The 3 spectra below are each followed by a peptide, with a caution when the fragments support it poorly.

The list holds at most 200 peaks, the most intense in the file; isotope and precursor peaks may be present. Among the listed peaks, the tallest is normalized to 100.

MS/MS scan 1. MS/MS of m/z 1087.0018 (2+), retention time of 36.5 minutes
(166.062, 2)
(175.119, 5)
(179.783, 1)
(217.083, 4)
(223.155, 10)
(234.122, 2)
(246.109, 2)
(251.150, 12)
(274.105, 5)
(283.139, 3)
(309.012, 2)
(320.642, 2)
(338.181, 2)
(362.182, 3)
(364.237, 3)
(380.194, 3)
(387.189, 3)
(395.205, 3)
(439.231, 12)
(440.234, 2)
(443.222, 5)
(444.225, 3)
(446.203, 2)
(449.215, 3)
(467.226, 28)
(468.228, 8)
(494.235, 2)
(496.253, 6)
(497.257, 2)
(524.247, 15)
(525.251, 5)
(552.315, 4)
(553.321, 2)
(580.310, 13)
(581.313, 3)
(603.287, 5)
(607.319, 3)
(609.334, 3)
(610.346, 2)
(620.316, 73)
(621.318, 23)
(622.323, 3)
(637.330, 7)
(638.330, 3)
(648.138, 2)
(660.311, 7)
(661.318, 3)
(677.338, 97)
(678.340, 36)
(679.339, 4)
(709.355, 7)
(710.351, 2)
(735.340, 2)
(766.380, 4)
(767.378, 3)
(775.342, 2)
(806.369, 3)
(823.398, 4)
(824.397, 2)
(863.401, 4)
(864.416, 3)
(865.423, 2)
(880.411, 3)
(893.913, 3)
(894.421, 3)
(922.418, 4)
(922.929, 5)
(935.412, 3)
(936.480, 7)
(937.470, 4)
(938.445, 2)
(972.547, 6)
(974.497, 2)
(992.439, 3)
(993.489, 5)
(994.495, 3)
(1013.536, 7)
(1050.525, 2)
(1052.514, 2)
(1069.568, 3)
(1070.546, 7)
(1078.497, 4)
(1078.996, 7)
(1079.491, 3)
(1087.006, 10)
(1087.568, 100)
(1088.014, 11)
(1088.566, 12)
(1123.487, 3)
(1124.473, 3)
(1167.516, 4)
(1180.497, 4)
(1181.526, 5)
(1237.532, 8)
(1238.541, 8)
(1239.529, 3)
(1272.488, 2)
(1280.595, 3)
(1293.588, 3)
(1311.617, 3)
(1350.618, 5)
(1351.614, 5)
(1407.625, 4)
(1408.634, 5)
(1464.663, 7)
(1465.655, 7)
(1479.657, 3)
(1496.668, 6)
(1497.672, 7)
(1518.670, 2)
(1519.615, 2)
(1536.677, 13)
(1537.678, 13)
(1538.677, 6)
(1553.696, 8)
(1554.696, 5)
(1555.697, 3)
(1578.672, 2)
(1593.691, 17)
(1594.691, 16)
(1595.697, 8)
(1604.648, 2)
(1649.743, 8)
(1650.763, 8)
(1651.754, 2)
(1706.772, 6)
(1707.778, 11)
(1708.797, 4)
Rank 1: SELHIENLNMEAD[+57.0215]PGQYR (moderate)
Assigned peaks:
175.119  y1
217.083  b2
283.139  internal PGQ
338.181  y2
362.182  internal ELH-H2O
364.237  internal LHI
380.194  internal ELH
439.231  a4
440.234  a4 13C
446.203  internal PGQY
449.215  b4-H2O
467.226  b4
468.228  b4 13C
494.235  internal HIEN
552.315  a5
553.321  a5 13C
580.310  b5
581.313  b5 13C
603.287  y5-NH3
620.316  y5
621.318  y5 13C
622.323  y5 13C2
709.355  b6
775.342  y6-NH3
806.369  b7-NH3
823.398  b7
824.397  b7 13C
863.401  y7
922.418  y15++
936.480  b8
992.439  y8
1050.525  b9
1078.497  precursor-NH3++
1078.996  precursor-NH3++ 13C
1079.491  precursor-NH3++ 13C2
1087.006  precursor++
1123.487  y9
1237.532  y10
1238.541  y10 13C
1293.588  b11-NH3
1350.618  y11
1351.614  y11 13C
1464.663  y12
1465.655  y12 13C
1536.677  b13-NH3
1537.678  b13-NH3 13C
1538.677  b13-NH3 13C2
1553.696  b13
1554.696  b13 13C
1555.697  b13 13C2
1593.691  y13
1594.691  y13 13C
1595.697  y13 13C2
1706.772  y14
1707.778  b15

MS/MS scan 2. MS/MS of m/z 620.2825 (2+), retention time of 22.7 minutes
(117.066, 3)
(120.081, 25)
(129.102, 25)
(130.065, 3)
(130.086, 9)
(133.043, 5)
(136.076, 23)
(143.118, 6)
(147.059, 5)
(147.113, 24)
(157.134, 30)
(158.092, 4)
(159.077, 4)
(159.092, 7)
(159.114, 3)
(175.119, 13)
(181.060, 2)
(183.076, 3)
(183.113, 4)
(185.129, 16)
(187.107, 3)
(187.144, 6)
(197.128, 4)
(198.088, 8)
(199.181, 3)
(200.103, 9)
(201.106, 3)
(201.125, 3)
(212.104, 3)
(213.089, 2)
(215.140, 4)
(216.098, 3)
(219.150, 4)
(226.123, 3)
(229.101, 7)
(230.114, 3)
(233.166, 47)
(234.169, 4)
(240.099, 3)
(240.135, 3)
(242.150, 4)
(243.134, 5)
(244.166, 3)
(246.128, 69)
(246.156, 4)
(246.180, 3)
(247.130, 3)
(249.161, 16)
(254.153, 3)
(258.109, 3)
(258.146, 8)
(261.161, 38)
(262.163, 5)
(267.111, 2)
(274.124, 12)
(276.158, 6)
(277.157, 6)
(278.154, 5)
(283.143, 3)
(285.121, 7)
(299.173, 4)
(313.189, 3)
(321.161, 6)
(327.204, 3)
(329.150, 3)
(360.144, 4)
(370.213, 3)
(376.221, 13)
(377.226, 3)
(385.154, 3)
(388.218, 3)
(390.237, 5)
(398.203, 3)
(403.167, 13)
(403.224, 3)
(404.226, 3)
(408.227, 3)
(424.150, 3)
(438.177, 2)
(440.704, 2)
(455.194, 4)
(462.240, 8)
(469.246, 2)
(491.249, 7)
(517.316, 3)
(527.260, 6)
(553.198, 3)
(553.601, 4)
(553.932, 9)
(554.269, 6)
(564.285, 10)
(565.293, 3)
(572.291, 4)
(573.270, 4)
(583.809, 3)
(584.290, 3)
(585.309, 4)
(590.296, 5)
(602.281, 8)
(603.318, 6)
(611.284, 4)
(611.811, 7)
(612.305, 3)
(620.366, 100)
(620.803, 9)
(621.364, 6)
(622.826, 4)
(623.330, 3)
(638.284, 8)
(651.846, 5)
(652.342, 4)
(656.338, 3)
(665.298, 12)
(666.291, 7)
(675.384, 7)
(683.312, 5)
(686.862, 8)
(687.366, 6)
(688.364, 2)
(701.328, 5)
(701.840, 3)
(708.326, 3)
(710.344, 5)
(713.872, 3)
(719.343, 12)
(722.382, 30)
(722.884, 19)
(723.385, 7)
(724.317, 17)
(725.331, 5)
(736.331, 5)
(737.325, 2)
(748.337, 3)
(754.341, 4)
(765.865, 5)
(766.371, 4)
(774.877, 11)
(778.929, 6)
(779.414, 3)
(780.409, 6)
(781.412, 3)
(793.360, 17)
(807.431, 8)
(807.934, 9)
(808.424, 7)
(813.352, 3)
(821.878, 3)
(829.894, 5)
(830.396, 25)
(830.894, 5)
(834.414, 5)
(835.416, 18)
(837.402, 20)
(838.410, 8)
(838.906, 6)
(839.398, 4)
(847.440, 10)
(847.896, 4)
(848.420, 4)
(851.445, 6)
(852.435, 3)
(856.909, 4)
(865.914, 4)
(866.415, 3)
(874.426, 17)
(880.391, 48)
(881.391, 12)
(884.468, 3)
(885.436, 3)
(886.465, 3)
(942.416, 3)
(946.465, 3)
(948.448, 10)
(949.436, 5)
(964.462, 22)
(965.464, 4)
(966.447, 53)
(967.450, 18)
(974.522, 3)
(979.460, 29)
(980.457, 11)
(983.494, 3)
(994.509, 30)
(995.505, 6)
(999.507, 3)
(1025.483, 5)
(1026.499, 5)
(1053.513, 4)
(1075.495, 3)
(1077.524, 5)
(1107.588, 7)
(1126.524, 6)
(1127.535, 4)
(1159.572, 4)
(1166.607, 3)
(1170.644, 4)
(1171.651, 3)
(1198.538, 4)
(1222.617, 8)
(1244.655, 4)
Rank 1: C[+57.0215]IELC[+57.0215]C[+71.0371]GSVK (high)
Modified residues: carbamidomethylation on C1, carbamidomethylation on C5 and propionamide on C6 | Backbone bonds with an ion: 7 of 9 | Source protein: Sodium/potassium-transporting ATPase subunit alpha-1 (ATP1A1, P05023) | Protein's organism: Homo sapiens | Residues the ladder does not order: C1-I2, G7-S8
Assigned peaks:
129.102  y1-H2O
130.086  y1-NH3
133.043  a1
147.113  y1
246.128  a2
246.180  y2
247.130  a2 13C
274.124  b2
385.154  b3-H2O
390.237  y4
403.167  b3
564.285  y5
565.293  y5 13C
611.284  precursor-H2O++
724.317  y6
837.402  y7
838.410  y7 13C
966.447  y8
967.450  y8 13C

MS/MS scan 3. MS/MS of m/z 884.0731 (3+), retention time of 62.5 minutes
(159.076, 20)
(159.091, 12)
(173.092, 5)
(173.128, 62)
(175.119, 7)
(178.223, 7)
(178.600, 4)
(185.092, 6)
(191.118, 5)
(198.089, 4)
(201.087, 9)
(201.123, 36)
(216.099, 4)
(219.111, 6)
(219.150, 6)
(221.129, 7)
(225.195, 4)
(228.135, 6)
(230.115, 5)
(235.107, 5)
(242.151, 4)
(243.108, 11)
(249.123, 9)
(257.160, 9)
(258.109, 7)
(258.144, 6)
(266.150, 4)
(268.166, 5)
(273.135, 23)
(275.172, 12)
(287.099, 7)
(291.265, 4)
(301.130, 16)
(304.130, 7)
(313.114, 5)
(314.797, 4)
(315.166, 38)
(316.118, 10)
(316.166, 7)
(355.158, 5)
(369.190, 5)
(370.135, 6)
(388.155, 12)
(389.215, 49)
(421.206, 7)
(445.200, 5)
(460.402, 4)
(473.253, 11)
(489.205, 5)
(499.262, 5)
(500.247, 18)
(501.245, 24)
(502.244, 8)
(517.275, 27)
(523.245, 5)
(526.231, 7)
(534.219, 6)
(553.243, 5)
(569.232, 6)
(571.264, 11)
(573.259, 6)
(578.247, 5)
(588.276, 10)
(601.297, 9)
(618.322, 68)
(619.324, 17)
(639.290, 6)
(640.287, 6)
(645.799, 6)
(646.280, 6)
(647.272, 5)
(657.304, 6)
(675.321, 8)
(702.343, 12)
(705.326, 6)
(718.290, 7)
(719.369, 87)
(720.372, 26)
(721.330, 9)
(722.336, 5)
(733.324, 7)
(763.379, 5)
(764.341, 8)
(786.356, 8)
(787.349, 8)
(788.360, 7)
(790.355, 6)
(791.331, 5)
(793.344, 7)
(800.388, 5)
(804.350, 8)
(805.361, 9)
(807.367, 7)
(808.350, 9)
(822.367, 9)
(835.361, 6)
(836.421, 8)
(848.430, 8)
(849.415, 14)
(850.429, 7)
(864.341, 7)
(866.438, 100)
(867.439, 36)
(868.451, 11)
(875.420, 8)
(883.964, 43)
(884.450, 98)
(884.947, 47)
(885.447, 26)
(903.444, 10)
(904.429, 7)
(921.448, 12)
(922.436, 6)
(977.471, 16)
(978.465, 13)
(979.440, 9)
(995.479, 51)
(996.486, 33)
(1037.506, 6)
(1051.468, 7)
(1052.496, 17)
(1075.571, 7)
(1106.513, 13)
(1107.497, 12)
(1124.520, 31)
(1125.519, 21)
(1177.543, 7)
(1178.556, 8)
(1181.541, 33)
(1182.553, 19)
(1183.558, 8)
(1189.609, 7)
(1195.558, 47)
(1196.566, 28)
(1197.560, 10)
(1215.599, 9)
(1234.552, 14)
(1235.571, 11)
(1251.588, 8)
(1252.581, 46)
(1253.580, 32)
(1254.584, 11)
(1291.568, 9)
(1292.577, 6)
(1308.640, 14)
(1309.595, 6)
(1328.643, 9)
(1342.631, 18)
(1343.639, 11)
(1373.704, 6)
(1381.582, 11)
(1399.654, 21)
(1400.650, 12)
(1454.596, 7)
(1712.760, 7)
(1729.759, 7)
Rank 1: SLNWSSFVD[+57.0215]NTFAEEFTTQNQK (moderate)
Assigned peaks:
159.091  imm W
173.092  internal AE-CO
173.128  a2
191.118  internal FA-CO
198.089  internal NT-H2O
201.087  internal AE
201.123  b2
216.099  internal NT
219.111  internal FA
221.129  internal TF-CO
228.135  internal LN
230.115  internal TQ
235.107  internal SF
243.108  internal QN
249.123  internal TF
257.160  y2-H2O
258.144  y2-NH3
273.135  internal NW-CO
275.172  y2
287.099  internal D[+57.0215]N
301.130  internal NW
315.166  b3
389.215  y3
421.206  internal SSFV
473.253  a4
499.262  y4-H2O
500.247  y4-NH3
501.245  b4
502.244  b4 13C
517.275  y4
588.276  b5
601.297  y5-NH3
618.322  y5
619.324  y5 13C
657.304  b6-H2O
702.343  y6-NH3
719.369  y6
720.372  y6 13C
848.430  y7-H2O
849.415  y7-NH3
866.438  y7
867.439  y7 13C
903.444  b8-H2O
904.429  b8-NH3
921.448  b8
977.471  y8-H2O
995.479  y8
996.486  y8 13C
1106.513  y9-H2O
1107.497  y9-NH3
1124.520  y9
1125.519  y9 13C
1177.543  y10-H2O
1178.556  y10-H2O 13C
1195.558  y10
1196.566  y10 13C
1197.560  y10 13C2
1291.568  b11-NH3
1292.577  b11-NH3 13C
1342.631  y11
1343.639  y11 13C
1729.759  y14

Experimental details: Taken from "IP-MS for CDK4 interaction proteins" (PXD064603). Sample from Homo sapiens. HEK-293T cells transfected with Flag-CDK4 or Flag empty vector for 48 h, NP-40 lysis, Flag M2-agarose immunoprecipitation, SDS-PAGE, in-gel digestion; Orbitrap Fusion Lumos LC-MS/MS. Sample conditions: strain: HEK-293T; material: cells; genotype: Flag empty vector; treatment: anti-Flag immunoprecipitation; time: 48 h after transfection; extract: Flag M2-agarose pull-down, SDS-PAGE. Protein cleavage by trypsin. Mass spectrometer: Orbitrap Fusion Lumos. Fragmentation method: HCD.